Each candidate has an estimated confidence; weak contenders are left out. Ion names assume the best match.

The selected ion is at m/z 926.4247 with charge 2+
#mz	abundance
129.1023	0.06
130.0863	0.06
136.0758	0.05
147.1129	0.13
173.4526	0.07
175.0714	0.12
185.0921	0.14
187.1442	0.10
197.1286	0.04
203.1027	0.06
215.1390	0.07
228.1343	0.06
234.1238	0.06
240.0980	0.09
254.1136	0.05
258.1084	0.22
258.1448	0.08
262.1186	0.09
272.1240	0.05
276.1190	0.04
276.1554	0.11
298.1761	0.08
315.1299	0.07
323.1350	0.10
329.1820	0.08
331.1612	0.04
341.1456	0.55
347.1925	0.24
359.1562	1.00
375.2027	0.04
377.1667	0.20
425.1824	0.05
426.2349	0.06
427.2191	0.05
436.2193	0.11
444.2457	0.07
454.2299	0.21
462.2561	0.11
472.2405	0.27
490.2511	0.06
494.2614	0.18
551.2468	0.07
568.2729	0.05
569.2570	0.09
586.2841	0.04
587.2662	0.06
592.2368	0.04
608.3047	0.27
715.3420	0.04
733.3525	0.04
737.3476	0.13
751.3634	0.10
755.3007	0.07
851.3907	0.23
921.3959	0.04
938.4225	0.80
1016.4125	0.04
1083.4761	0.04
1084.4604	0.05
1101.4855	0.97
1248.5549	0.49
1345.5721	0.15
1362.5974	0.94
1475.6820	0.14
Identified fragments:
129.1023 → y1-18
130.0863 → y1-17
136.0758 → immonium Y
147.1129 → y1
175.0714 → b2
185.0921 → internal TT-18
187.1442 → internal TI-28
197.1286 → internal TI-18
203.1027 → internal TT
215.1390 → internal TI
228.1343 → internal IN
234.1238 → internal NF-28
258.1084 → b3-18
258.1448 → y2-18
262.1186 → internal NF
276.1190 → b3
276.1554 → y2
329.1820 → y3-18
347.1925 → y3
359.1562 → b4-18
375.2027 → internal INF
377.1667 → b4
425.1824 → internal NFY
462.2561 → a5
472.2405 → b5-18
490.2511 → b5
494.2614 → y4
551.2468 → y9^2+
586.2841 → b6-18
587.2662 → b6-17
608.3047 → y5
733.3525 → b7-18
737.3476 → y6
751.3634 → b7
851.3907 → y7
921.3959 → y8-17
938.4225 → y8
1083.4761 → y9-18
1084.4604 → y9-17
1101.4855 → y9
1248.5549 → y10
1345.5721 → y11-17
1362.5974 → y11
1475.6820 → y12
What it could be: {"SSTTINFYSNENFAEK": "almost certain"}
Modifications: none | Intensity explained: 81% | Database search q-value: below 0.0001 | Protein match: Lipoprotein (SMUL_0860, A0AA86AM38) | Stretches of unproven order: none

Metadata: The study's record names Sulfurospirillum multivorans and Sulfurospirillum cavolei NBRC 109482. The sample: material: cells; extract: crude extract, short SDS gel cleanup. The protease here was trypsin. Instrument: Orbitrap Fusion, HCD.